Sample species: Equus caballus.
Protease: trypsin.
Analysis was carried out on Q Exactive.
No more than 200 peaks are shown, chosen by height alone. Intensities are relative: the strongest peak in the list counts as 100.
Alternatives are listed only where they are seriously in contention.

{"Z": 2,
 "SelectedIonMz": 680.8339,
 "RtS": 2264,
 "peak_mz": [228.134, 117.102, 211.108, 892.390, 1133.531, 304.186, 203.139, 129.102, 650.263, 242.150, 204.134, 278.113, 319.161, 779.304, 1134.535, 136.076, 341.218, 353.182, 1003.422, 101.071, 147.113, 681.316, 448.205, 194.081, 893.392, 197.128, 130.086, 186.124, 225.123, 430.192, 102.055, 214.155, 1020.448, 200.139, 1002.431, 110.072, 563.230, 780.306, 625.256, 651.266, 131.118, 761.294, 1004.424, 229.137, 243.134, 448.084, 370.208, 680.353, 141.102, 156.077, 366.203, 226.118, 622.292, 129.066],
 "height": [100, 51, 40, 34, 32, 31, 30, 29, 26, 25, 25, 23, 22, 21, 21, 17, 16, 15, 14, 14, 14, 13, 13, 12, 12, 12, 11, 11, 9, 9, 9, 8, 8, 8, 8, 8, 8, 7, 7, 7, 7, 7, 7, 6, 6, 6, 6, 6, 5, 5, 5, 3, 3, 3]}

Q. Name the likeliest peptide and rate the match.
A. VQLQLESDEDGK - 99%

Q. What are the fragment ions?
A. 101.071 = imm. Q | 102.055 = imm. E | 129.102 = y1-H2O | 130.086 = y1-NH3 | 147.113 = y1 | 186.124 = y2-H2O | 200.139 = a2 | 204.134 = y2 | 211.108 = b2-NH3 | 214.155 = int. QL-CO | 225.123 = int. LE-H2O | 228.134 = b2 | 229.137 = b2 isotope | 242.150 = int. QL | 243.134 = int. LE | 319.161 = y3 | 341.218 = b3 | 370.208 = int. QLQ | 430.192 = y4-H2O | 448.205 = y4 | 563.230 = y5 | 622.292 = y11-H2O^2+ | 650.263 = y6 | 651.266 = y6 isotope | 761.294 = y7-H2O | 779.304 = y7 | 780.306 = y7 isotope | 892.390 = y8 | 893.392 = y8 isotope | 1002.431 = y9-H2O | 1003.422 = y9-NH3 | 1004.424 = y9-NH3 isotope | 1020.448 = y9 | 1133.531 = y10 | 1134.535 = y10 isotope

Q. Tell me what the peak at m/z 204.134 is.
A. That peak, m/z 204.134, is y2: the last 2 residues (GK), charge 1+.

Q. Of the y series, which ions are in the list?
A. y1, y2, y3, y4, y5, y6, y7, y8, y9 and y10.